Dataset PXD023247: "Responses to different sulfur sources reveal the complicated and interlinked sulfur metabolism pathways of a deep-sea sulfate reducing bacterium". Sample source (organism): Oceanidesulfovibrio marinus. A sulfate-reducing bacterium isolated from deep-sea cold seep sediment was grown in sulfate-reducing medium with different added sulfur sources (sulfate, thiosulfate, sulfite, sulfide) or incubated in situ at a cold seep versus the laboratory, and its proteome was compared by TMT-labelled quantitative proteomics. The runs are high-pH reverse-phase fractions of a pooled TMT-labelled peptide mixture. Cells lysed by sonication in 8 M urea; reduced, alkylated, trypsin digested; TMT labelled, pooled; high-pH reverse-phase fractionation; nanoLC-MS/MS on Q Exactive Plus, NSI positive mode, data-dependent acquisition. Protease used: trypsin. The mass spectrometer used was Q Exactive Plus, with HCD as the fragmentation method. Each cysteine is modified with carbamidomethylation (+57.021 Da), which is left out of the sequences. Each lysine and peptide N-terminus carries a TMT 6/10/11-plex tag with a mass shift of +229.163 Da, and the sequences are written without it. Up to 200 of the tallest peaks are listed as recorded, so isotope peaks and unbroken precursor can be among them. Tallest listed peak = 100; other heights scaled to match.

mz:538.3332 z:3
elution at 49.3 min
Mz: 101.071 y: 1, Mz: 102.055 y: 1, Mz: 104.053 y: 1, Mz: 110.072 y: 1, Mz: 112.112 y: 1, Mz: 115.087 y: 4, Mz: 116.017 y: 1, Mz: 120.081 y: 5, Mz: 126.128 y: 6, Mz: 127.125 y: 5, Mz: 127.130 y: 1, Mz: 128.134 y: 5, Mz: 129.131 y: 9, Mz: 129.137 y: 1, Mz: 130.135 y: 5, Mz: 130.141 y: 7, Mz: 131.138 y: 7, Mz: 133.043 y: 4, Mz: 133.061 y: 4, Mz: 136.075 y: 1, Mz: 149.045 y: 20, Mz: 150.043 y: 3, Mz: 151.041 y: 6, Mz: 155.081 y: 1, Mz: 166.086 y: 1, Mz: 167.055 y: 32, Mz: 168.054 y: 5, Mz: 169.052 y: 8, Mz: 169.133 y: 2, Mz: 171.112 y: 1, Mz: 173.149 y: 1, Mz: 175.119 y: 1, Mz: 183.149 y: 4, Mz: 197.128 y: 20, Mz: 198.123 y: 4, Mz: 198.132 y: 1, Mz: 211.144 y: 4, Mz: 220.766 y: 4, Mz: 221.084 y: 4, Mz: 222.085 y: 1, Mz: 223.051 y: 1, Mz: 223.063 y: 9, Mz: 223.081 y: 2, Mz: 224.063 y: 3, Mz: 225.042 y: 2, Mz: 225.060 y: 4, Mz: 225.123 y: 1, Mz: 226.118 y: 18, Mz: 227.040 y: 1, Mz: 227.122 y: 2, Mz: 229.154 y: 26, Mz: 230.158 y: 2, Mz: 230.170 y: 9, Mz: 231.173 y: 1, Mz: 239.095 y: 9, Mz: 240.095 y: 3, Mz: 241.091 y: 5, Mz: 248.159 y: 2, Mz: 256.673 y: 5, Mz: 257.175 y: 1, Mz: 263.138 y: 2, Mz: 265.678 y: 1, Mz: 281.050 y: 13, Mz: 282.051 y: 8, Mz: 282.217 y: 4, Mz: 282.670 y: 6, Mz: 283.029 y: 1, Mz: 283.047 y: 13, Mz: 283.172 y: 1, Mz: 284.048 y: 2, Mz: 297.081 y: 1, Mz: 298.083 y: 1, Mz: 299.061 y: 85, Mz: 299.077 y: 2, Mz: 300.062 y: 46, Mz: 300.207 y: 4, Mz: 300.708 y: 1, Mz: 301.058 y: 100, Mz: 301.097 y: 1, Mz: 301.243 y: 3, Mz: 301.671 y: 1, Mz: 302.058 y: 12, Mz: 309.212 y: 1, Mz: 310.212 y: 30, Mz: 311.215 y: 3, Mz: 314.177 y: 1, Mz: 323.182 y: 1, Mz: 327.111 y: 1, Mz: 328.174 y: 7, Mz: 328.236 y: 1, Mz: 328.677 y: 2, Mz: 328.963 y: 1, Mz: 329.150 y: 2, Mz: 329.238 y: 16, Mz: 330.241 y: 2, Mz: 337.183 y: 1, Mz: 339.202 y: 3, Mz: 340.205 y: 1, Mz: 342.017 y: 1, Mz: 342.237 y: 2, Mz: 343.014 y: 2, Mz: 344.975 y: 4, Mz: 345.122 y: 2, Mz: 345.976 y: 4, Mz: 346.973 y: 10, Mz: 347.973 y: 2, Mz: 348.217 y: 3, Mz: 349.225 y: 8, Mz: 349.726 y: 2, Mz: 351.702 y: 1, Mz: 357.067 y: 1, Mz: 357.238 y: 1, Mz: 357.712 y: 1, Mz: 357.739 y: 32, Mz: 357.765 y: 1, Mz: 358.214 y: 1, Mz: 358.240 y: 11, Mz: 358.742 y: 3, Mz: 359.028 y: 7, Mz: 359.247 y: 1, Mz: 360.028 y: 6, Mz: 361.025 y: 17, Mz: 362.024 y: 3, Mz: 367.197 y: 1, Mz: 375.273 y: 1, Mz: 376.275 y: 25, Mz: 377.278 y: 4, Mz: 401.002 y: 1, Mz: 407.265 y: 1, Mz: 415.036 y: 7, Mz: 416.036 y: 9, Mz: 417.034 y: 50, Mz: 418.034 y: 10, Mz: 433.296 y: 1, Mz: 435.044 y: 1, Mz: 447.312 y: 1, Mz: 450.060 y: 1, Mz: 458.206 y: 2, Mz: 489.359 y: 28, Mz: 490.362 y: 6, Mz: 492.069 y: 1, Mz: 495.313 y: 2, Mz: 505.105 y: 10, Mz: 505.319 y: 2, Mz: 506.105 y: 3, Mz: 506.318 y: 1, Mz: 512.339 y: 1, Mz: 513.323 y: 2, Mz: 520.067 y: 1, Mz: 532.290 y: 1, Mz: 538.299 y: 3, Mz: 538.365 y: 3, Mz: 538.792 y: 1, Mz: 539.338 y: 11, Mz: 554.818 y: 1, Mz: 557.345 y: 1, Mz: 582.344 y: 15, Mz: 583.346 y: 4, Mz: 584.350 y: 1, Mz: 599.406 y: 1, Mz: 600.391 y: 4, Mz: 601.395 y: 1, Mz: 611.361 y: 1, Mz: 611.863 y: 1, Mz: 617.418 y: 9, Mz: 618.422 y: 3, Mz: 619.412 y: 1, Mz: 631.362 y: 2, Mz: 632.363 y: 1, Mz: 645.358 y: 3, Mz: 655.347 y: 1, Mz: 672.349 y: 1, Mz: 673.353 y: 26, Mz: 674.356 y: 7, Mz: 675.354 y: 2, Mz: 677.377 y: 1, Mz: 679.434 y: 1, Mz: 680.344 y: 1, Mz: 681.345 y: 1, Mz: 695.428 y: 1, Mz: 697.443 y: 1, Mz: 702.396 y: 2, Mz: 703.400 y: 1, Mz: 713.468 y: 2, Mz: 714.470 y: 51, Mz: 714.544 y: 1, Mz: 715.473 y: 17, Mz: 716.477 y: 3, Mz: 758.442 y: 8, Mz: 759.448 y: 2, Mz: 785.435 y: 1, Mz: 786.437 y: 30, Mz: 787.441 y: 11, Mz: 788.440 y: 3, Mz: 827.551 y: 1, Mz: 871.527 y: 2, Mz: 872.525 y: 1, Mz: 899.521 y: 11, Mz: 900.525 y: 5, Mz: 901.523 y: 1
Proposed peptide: VPSCLLPQLK
P(correct): 0.99
PTMs: only the fixed ones | Molecular formula: C68[13C]8H131N15[15N]2O18S | Theoretical neutral mass: 1611.9788 Da | Precursor mass error: -0.6 ppm | Bond coverage: 8 of 9 | Observed mass: 1611.978 Da | Residues the ladder does not order: P2-S3
Fragment ions:
101.071	Q immonium
126.128	tag reporter
127.125	tag reporter
127.130	tag reporter
128.134	tag reporter
129.131	tag reporter
129.137	tag reporter
130.135	tag reporter
130.141	tag reporter
131.138	tag reporter
133.043	C(cam) immonium
230.170	cleaved tag
231.173	cleaved tag isotope
301.243	a1
309.212	y3++
327.111	int. PSC-H2O
329.238	b1
330.241	b1 isotope
339.202	int. LPQ
340.205	int. LPQ isotope
345.122	int. PSC
349.225	y4-NH3++
349.726	y4-NH3++ isotope
357.739	y4++
358.240	y4++ isotope
358.742	y4++ 2nd isotope
359.247	y4++ 3rd isotope
376.275	y1
377.278	y1 isotope
458.206	int. PSCL
489.359	y2
490.362	y2 isotope
495.313	b3-H2O
513.323	b3
599.406	y3-H2O
600.391	y3-NH3
601.395	y3-NH3 isotope
617.418	y3
618.422	y3 isotope
645.358	a4
655.347	b4-H2O
673.353	b4
674.356	b4 isotope
675.354	b4 2nd isotope
697.443	y4-NH3
714.470	y4
715.473	y4 isotope
716.477	y4 2nd isotope
758.442	a5
759.448	a5 isotope
786.437	b5
787.441	b5 isotope
788.440	b5 2nd isotope
827.551	y5
871.527	a6
872.525	a6 isotope
899.521	b6
900.525	b6 isotope
901.523	b6 2nd isotope